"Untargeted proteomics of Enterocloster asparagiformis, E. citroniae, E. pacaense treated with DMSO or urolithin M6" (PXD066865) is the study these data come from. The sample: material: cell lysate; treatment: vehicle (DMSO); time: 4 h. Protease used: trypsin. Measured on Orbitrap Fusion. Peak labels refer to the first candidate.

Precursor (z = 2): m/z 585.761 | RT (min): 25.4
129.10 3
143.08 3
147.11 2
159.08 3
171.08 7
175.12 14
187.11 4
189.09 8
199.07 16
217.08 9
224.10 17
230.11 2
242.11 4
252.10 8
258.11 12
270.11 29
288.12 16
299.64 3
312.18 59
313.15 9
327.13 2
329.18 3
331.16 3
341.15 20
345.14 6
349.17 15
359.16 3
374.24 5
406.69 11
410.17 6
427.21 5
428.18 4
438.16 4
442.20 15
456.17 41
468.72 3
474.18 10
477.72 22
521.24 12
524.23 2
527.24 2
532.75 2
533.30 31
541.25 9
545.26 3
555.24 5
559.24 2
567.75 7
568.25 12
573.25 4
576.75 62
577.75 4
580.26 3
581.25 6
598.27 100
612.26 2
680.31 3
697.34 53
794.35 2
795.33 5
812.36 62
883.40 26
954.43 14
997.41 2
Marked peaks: y1 at 175.12, y2 at 312.18, y3 at 427.21, y4 at 541.25, y5 at 598.27, y5^2 at 299.64, y6 at 697.34, y6^2 at 349.17, y7 at 812.36, y7^2 at 406.69, y8 at 883.40, y8^2 at 442.20, y9 at 954.43, y9^2 at 477.72, y10^2 at 521.24, b2 at 217.08, b3 at 288.12, b4 at 359.16, b5 at 474.18, b6 at 573.25, y5-18 at 580.26, y5-17 at 581.25, y6-17 at 680.31, y7-18 at 794.35, y7-17 at 795.33, y9-18^2 at 468.72, b2-18 at 199.07, b3-18 at 270.11, b4-18 at 341.15, b5-18 at 456.17, b6-18 at 555.24, b7-18 at 612.26, a2 at 189.09, a4 at 331.16, a6 at 545.26, prec-18^2 at 576.75, internal-AA at 143.08, internal-SA at 159.08, internal-SAA at 230.11, internal-AAD at 258.11, internal-SAAD at 345.14
Sequence: ESAADVGNDHR
Chance of being right: 0.99
Not ruled out: n/a
PTMs: none; Elemental formula: C45H71N17O20; Bonds covered: 10 of 10; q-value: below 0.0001; Residues the ladder does not order: none